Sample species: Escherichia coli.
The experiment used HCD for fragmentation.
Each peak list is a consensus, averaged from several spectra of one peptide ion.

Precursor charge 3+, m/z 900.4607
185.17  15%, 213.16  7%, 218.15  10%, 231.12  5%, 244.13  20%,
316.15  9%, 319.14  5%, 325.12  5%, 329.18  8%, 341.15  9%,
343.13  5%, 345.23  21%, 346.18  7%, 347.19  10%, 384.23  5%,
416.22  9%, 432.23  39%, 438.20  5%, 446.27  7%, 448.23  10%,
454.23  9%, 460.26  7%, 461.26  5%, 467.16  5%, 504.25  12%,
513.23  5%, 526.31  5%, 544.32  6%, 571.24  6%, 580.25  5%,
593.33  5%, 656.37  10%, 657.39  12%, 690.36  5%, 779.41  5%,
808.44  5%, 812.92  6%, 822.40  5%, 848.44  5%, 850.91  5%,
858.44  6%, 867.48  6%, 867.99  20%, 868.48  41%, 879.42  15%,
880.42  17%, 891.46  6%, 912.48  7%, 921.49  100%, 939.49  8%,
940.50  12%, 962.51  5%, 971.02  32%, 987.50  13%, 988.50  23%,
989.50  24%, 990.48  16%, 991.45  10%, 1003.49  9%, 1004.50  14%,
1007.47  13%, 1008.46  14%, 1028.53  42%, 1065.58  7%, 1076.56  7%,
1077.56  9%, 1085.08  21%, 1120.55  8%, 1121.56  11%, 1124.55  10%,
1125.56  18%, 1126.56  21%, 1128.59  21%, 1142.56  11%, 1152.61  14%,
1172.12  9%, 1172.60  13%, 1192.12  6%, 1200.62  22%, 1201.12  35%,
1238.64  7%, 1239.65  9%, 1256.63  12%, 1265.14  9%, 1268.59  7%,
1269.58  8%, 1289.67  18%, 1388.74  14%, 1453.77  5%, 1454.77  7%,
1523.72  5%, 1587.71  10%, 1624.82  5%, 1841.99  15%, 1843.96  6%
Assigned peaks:
- IV-CO internal, 185.17
- IV internal, 213.16
- y2, 218.15
- SLD internal, 316.15
- y3-H2O, 329.18
- PEN internal, 341.15
- y3, 347.19
- y4, 446.27
- PENI internal, 454.23
- b6-H2O, 513.23
- y5, 593.33
- PENIVH internal, 690.36
- y6, 779.41
- y14^2, 808.44
- b9, 858.44
- y16-H2O^2, 912.48
- y16^2, 921.49
- y17-NH3^2, 962.51
- y17^2, 971.02
- y18^2, 1028.53
- y9, 1065.58
- y19-NH3^2, 1076.56
- y19^2, 1085.08
- y20^2, 1128.59
- y10, 1152.61
- y21^2, 1172.12
- y21^2 M+1, 1172.60
- y22-NH3^2, 1192.12
- y22^2, 1200.62
- y22^2 M+1, 1201.12
- y23-NH3^2, 1256.63
- y23^2, 1265.14
- y11, 1289.67
- y12, 1388.74
- y16, 1841.99
Likeliest peptide: GIEGSSLDVPENIVHSGKTWFVEAK (confidence 0.99)
Mods: none
Monoisotopic mass: 2698.3602 Da
Matched intensity: 45%
Taxon: Escherichia coli
Order taken from the database: G1-I2, P10-E11, N12-I13, G17-T19, A24-K25